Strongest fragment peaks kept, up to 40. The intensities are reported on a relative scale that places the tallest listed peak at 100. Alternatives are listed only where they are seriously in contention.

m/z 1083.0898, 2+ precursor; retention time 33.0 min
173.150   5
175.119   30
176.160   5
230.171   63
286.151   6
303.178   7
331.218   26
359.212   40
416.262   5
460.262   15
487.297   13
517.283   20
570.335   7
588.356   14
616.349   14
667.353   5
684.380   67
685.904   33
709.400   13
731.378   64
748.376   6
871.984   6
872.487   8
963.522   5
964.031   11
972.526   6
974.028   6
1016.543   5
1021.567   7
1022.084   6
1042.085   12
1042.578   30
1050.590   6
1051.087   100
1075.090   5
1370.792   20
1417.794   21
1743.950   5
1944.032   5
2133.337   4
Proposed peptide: [TMT6plex]-ETGVDLTK[TMT6plex]DNM[Oxidation]ALQR 99%
Elemental formula: C85[13C]8H159N23[15N]2O31S | Mass error: +4.0 ppm | Bonds covered: 10 of 14 | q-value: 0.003 | Protein match: Stress-70 protein, mitochondrial (Hspa9, P38647) | Location: 293-307 | Precursor neutral mass: 2164.165 Da | Order not fixed by the main ion series: L6-D9, N10-M11
What each peak is:
* 175.119 = y_1
* 230.171 = whole tag
* 286.151 = y_2-NH3
* 303.178 = y_2
* 331.218 = a_1
* 359.212 = b_1
* 416.262 = y_3
* 460.262 = b_2
* 487.297 = y_4
* 517.283 = b_3
* 570.335 = y_5-CH4SO
* 588.356 = a_4
* 616.349 = b_4
* 684.380 = y_6-CH4SO
* 709.400 = b_9++
* 731.378 = b_5
* 748.376 = y_6
* 1051.087 = precursor-CH4SO++
* 1370.792 = y_10-CH4SO
* 1417.794 = b_9

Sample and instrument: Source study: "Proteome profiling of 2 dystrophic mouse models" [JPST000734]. The biological material was derived from Mus musculus. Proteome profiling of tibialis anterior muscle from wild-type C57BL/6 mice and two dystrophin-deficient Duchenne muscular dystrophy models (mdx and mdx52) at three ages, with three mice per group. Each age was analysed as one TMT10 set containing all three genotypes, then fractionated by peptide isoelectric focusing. Sample conditions: strain: C57BL/6 background; material: tibialis anterior muscle; health: mixed: healthy and Duchenne muscular dystrophy models; time: 80 weeks of age; multiplexed genotypes: wild type, mdx, mdx52 (3 mice each); fraction: IEF fraction 43. Digested with trypsin. Data were collected with HCD fragmentation on Q Exactive.